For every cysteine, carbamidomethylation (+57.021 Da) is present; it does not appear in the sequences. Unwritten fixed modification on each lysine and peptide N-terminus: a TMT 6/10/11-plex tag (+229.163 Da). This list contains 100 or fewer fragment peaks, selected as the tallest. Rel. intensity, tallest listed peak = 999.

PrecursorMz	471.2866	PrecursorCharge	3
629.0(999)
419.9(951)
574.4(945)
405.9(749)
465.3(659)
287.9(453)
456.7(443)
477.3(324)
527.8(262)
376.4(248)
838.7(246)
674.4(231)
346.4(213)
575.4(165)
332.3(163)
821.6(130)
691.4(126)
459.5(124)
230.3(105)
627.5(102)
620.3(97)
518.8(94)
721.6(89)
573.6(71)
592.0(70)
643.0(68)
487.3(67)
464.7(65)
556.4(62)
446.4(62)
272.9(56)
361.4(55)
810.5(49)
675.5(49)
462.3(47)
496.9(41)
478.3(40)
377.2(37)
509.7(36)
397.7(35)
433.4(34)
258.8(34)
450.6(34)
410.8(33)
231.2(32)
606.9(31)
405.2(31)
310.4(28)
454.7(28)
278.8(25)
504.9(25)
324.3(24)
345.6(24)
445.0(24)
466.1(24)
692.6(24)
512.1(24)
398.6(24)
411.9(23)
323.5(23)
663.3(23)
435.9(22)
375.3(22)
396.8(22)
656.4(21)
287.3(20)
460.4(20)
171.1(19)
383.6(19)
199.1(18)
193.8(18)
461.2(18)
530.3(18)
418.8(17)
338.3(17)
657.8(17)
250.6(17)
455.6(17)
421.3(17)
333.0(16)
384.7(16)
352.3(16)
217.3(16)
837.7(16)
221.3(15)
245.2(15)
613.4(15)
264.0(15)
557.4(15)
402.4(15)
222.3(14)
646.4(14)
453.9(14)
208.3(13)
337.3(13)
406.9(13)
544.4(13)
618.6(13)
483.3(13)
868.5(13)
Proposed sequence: RGTFFPTK - 99%
Chemical formula: C61[13C]8H108N14[15N]2O15; Mass error: -0.7 ppm; Cleavages seen: 4 of 7; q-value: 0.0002; Protein match: Highly reducing polyketide synthase sdnO (PAPYR_8743, A0ABQ8UFG9); Protein positions: 1238-1245; Organism: Paratrimastix pyriformis; Measured neutral mass: 1410.838 Da
Peak labels: 287.9 -> y3++ | 346.4 -> b4++ | 361.4 -> y4++ | 376.4 -> y1 | 377.2 -> y1 M+1 | 419.9 -> b5++ | 459.5 -> b6-H2O++ or y2-H2O | 465.3 -> parent-H2O+++ | 477.3 -> y2 | 478.3 -> y2 M+1 | 518.8 -> b7++ | 556.4 -> y3-H2O | 557.4 -> y3-H2O M+1 | 574.4 -> y3 | 575.4 -> y3 M+1 | 691.4 -> b4 | 692.6 -> b4 M+1 | 721.6 -> y4

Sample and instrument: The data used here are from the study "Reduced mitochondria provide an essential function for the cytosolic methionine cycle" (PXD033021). The sample comes from Paratrimastix pyriformis. Conditions of this sample: material: cells; tmt channels: differential centrifugation subcellular fractions (LOPIT). The protein sample was treated with trypsin for digestion. The spectra come from Orbitrap Fusion, and fragmentation was by CID. Fragments were measured at unit resolution, so match them within 0.5 m/z.